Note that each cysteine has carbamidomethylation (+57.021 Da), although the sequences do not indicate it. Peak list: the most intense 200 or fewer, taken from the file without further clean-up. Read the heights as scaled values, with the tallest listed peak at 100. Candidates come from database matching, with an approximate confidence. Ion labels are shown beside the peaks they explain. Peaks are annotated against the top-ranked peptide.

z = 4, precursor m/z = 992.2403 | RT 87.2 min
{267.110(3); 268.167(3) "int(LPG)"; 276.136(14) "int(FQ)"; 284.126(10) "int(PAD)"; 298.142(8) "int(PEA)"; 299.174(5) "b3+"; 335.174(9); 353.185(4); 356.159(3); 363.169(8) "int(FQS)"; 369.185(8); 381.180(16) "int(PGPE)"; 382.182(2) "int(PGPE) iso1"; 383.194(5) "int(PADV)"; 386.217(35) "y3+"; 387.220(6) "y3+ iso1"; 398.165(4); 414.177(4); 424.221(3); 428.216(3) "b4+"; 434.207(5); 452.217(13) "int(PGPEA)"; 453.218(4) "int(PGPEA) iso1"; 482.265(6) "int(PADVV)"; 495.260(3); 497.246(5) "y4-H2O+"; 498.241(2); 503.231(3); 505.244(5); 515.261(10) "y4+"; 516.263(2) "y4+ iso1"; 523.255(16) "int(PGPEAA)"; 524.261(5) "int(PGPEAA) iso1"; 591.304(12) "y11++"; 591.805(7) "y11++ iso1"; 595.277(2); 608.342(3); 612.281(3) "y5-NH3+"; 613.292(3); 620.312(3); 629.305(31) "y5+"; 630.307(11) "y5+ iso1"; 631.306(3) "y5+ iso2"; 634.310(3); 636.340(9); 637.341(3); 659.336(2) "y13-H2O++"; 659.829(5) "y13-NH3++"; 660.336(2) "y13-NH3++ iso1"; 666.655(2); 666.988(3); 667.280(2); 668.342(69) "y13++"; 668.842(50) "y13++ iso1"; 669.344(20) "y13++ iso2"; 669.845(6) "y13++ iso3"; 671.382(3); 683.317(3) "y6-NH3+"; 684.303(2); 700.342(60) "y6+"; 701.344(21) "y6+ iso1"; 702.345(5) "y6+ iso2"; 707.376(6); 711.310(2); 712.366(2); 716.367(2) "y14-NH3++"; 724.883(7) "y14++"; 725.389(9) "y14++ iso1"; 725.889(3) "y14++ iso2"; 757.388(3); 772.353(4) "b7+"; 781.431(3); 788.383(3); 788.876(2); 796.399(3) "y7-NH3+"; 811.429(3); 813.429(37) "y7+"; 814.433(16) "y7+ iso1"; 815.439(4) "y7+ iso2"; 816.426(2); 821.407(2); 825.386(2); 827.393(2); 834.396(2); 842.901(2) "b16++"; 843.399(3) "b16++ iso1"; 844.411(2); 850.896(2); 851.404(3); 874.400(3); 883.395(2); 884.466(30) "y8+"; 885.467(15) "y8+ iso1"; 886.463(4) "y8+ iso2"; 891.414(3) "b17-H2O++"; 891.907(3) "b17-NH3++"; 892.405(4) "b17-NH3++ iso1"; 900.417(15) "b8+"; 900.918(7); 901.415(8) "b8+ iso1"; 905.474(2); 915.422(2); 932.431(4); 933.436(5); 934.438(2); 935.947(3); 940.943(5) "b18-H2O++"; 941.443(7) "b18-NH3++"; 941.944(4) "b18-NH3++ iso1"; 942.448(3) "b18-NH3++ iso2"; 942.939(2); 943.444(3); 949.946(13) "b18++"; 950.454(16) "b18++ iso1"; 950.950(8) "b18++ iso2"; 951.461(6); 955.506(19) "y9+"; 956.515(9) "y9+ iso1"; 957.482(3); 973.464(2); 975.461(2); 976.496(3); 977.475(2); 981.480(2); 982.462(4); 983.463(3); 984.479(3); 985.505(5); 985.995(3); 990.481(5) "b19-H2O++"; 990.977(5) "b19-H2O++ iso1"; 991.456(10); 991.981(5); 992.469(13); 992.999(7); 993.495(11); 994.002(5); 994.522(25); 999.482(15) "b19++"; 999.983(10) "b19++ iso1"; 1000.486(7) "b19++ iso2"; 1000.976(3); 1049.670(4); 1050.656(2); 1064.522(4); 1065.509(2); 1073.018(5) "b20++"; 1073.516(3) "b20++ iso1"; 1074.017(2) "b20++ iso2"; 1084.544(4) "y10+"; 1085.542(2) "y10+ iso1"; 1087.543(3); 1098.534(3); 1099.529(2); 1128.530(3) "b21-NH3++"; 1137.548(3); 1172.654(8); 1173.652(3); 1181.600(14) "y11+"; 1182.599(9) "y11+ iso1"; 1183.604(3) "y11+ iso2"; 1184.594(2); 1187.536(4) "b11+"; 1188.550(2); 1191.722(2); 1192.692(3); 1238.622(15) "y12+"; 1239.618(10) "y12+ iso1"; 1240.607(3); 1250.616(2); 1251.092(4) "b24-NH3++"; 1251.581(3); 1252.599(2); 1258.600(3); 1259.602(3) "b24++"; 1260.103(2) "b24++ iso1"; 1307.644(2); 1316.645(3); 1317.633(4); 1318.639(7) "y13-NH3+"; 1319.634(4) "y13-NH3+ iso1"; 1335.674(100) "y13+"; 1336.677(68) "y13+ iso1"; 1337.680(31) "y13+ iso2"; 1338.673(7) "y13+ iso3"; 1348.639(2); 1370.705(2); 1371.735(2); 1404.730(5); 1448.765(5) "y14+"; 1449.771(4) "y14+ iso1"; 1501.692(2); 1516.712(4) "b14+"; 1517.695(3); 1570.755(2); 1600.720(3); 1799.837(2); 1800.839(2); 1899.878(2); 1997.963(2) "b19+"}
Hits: {"AQVETNEQGTESKNPADVVFQSSALPGPEAAIANEPNR": "99%"}
Modified residues: none | Monoisotopic mass: 3964.9039 Da | Error: +7.1 ppm | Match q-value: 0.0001 | Protein match: Cuticular protein, putative (IscW_ISCW024407, B7PPI1) | Location: 68-105 | Taxon: Ixodes scapularis | Residues the ladder does not order: A1-V3, T5-E7, G9-E11, S12-N14, P15-A16, D17-V18, Q21-A24, P36-R38

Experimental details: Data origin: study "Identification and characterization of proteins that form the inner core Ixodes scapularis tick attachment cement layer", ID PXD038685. Species listed for the study: Ixodes scapularis and Oryctolagus cuniculus. The sample: extract: urea protein extract, trypsin digest. Protein cleavage by trypsin. MS used: Q Exactive HF.